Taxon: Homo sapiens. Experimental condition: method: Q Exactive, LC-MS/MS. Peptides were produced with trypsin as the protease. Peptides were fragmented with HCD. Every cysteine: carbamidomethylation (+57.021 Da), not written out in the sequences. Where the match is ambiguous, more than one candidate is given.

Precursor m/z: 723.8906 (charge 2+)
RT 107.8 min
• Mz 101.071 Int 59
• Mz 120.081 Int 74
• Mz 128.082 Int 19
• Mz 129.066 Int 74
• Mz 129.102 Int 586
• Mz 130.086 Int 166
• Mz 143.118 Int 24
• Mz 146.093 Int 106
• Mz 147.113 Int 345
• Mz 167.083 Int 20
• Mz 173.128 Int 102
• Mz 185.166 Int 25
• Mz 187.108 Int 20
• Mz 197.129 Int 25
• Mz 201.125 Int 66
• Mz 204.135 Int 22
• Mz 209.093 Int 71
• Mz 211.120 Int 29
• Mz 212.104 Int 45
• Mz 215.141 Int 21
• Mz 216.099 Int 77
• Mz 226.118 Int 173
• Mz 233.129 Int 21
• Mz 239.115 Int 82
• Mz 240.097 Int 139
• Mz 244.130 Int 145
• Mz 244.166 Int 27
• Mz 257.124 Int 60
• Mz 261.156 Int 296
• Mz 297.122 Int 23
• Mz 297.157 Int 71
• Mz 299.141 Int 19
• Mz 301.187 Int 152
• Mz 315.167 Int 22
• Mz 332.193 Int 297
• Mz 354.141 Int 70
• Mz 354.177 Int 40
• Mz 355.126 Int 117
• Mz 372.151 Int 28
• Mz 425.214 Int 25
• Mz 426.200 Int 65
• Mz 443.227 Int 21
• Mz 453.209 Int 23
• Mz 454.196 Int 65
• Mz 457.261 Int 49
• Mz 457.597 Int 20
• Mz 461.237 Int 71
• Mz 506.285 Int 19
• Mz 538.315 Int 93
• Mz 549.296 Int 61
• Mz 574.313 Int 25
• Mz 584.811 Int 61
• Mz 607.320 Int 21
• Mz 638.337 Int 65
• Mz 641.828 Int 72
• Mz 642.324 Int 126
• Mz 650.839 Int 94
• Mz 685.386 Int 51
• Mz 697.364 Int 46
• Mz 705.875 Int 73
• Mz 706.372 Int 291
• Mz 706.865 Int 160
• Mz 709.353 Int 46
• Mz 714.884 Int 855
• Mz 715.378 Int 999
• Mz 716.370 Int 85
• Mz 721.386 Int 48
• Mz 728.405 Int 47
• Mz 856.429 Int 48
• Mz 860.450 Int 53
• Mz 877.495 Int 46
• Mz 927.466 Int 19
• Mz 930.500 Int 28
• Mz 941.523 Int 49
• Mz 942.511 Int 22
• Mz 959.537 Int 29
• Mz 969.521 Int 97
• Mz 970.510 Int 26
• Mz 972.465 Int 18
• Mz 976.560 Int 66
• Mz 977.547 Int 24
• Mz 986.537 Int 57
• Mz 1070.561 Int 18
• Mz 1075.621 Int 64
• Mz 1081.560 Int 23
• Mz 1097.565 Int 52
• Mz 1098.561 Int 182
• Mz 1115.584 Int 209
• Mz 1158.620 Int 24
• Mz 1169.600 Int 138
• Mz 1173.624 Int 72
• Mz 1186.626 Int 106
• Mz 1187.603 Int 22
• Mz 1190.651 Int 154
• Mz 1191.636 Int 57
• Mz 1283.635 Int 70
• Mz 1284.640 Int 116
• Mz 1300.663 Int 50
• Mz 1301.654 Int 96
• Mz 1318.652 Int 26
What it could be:
* QQDVVRFLEANK, probability 99%
Mods: none | Formula: C63H103N19O20 | Precursor mass error: +2.7 ppm | Matched intensity: 70% | Backbone bonds with an ion: 10 of 11 | Species: Homo sapiens
Annotated peaks: 101.071 a1 | 120.081 Imm-F | 129.102 y1-H2O | 130.086 y1-NH3 | 147.113 y1 | 239.115 b2-H2O | 240.097 b2-NH3 | 244.130 y2-NH3 | 257.124 b2 | 261.156 y2 | 315.167 y3-NH3 | 332.193 y3 | 354.141 b3-H2O | 355.126 b3-NH3 | 372.151 b3 | 443.227 y4-H2O | 453.209 b4-H2O | 454.196 b4-NH3 | 461.237 y4 | 538.315 y9²⁺ | 549.296 b9-H2O²⁺ | 574.313 y5 | 584.811 b10-H2O²⁺ | 641.828 b11-H2O²⁺ | 642.324 b11-NH3²⁺ | 650.839 b11²⁺ | 709.353 b6-NH3 | 714.884 precursor-H2O²⁺ | 715.378 precursor-NH3²⁺ | 721.386 y6 | 856.429 b7-NH3 | 860.450 y7-NH3 | 877.495 y7 | 959.537 y8-NH3 | 969.521 b8-NH3 | 976.560 y8 | 986.537 b8 | 1075.621 y9 | 1097.565 b9-H2O | 1098.561 b9-NH3 | 1115.584 b9 | 1158.620 a10 | 1169.600 b10-NH3 | 1173.624 y10-NH3 | 1186.626 b10 | 1190.651 y10 | 1283.635 b11-NH3 | 1300.663 b11